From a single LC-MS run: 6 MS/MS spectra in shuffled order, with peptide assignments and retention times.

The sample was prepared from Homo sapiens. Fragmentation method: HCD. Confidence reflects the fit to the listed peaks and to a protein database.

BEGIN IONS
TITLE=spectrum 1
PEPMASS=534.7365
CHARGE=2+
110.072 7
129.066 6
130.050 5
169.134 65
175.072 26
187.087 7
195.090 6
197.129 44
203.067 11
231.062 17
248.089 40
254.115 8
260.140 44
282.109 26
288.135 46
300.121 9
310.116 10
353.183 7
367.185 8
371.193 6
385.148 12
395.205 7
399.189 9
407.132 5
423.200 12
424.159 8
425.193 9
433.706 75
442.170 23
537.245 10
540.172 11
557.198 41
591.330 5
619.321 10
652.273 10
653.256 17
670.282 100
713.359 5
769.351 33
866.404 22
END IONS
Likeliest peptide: DSPVIDGHND - 0.99
Ion assignments: 248.09 (y2); 385.15 (y3); 442.17 (y4); 557.20 (y5); 670.28 (y6); 769.35 (y7); 866.40 (y8); 433.71 (y8²⁺); 203.07 (b2); 300.12 (b3); 399.19 (b4); 231.06 (y2-NH3); 424.16 (y4-H2O); 540.17 (y5-NH3); 652.27 (y6-H2O); 653.26 (y6-NH3); 425.19 (y8-NH3²⁺); 282.11 (b3-H2O); 175.07 (a2); 371.19 (a4); 169.13 (internal PV-CO); 195.09 (internal GH); 197.13 (internal PV); 310.12 (internal DGH); 423.20 (internal IDGH); 619.32 (internal PVIDGH); 110.07 (H immonium)
Eluted at 23.5 min

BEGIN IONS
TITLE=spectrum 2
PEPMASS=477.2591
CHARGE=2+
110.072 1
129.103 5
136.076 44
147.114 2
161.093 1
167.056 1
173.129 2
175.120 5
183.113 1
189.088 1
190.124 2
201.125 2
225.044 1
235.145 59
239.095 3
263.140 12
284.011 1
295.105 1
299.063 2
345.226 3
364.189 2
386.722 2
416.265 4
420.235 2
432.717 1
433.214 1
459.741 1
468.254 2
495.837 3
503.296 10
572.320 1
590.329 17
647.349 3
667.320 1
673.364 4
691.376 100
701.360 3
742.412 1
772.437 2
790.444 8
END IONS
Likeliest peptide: YVTSSAGIR - 0.99
Ion assignments: 175.12 (y1); 345.23 (y3); 416.27 (y4); 503.30 (y5); 590.33 (y6); 691.38 (y7); 790.44 (y8); 263.14 (b2); 364.19 (b3); 572.32 (y6-H2O); 673.36 (y7-H2O); 772.44 (y8-H2O); 386.72 (y8-H2O²⁺); 433.21 (b4-H2O); 235.15 (a2); 468.25 (precursor-H2O²⁺); 161.09 (internal TS-CO); 173.13 (internal VT-CO); 183.11 (internal VT-H2O); 189.09 (internal TS); 201.13 (internal VT); 136.08 (Y immonium)
Eluted at 24.8 min

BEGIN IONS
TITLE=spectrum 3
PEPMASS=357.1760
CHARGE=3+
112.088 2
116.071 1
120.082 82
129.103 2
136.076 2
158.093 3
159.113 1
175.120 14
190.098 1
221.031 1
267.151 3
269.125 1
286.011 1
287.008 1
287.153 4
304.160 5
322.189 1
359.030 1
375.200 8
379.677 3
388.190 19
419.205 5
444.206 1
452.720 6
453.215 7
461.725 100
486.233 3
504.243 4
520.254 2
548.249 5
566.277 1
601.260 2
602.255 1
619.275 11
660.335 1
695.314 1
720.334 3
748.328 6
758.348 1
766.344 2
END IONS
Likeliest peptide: FFRDEAER - 0.99
Ion assignments: 175.12 (y1); 304.16 (y2); 375.20 (y3); 504.24 (y4); 619.28 (y5); 388.19 (y6²⁺); 461.73 (y7²⁺); 566.28 (b4); 695.31 (b5); 766.34 (b6); 158.09 (y1-NH3); 486.23 (y4-H2O); 601.26 (y5-H2O); 758.35 (y6-NH3); 379.68 (y6-NH3²⁺); 452.72 (y7-H2O²⁺); 453.22 (y7-NH3²⁺); 267.15 (a2); 419.21 (internal FRD); 548.25 (internal FRDE); 112.09 (R-NH3 immonium); 120.08 (F immonium)
Eluted at 24.1 min

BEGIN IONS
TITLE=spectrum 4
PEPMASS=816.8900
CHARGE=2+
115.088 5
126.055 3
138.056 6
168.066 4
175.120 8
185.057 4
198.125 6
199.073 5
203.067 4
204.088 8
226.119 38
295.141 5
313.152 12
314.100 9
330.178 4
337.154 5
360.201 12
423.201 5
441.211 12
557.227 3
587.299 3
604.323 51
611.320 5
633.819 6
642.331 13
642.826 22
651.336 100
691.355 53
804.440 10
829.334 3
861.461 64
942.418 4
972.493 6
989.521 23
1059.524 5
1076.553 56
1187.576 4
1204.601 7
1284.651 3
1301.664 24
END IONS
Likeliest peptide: DSEPQSQGLSPFGQR - 0.99
Ion assignments: 175.12 (y1); 360.20 (y3); 604.32 (y5); 691.36 (y6); 804.44 (y7); 861.46 (y8); 989.52 (y9); 1076.55 (y10); 1301.66 (y12); 651.34 (y12²⁺); 203.07 (b2); 557.23 (b5); 829.33 (b8); 942.42 (b9); 587.30 (y5-NH3); 972.49 (y9-NH3); 1059.52 (y10-NH3); 1187.58 (y11-NH3); 642.33 (y12-H2O²⁺); 642.83 (y12-NH3²⁺); 185.06 (b2-H2O); 314.10 (b3-H2O); 198.13 (internal PQ-CO); 226.12 (internal PQ); 295.14 (internal PQS-H2O); 313.15 (internal PQS); 441.21 (internal PQSQ); 611.32 (internal PQSQGL)
Eluted at 36.0 min

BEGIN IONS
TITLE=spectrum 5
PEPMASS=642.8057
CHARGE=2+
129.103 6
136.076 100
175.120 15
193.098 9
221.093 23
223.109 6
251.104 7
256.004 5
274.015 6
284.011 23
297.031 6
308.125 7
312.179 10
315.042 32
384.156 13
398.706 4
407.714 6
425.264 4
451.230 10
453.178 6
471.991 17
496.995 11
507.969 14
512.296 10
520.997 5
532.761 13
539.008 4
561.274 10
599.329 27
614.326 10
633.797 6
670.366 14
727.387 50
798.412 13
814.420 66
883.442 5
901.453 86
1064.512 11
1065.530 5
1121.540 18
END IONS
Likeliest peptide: YGYSSGASSLHR - 0.99
Ion assignments: 175.12 (y1); 312.18 (y2); 425.26 (y3); 512.30 (y4); 599.33 (y5); 670.37 (y6); 727.39 (y7); 814.42 (y8); 407.71 (y8²⁺); 901.45 (y9); 451.23 (y9²⁺); 1064.51 (y10); 532.76 (y10²⁺); 1121.54 (y11); 561.27 (y11²⁺); 221.09 (b2); 384.16 (b3); 398.71 (y8-H2O²⁺); 883.44 (y9-H2O); 453.18 (b4-H2O); 193.10 (a2); 633.80 (precursor-H2O²⁺); 223.11 (internal YS-CO); 251.10 (internal YS); 308.13 (internal GYS); 136.08 (Y immonium)
Eluted at 25.0 min

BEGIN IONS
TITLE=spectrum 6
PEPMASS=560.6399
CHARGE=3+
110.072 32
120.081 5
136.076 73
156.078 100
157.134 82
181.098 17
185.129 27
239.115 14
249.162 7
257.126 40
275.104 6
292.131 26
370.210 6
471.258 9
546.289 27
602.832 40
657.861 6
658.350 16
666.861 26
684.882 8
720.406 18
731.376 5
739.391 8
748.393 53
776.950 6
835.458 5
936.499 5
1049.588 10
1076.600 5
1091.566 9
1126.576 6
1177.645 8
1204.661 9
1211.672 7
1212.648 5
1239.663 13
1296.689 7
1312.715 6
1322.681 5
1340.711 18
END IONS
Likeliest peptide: ALYQLGMRYLTLTH - 0.99
Ion assignments: 156.08 (y1); 257.13 (y2); 370.21 (y3); 471.26 (y4); 1091.57 (y9); 546.29 (y9²⁺); 1204.66 (y10); 602.83 (y10²⁺); 666.86 (y11²⁺); 748.39 (y12²⁺); 185.13 (b2); 239.12 (y2-H2O); 657.86 (y11-H2O²⁺); 658.35 (y11-NH3²⁺); 739.39 (y12-H2O²⁺); 157.13 (a2); 292.13 (internal YQ); 110.07 (H immonium); 136.08 (Y immonium)
Eluted at 55.3 min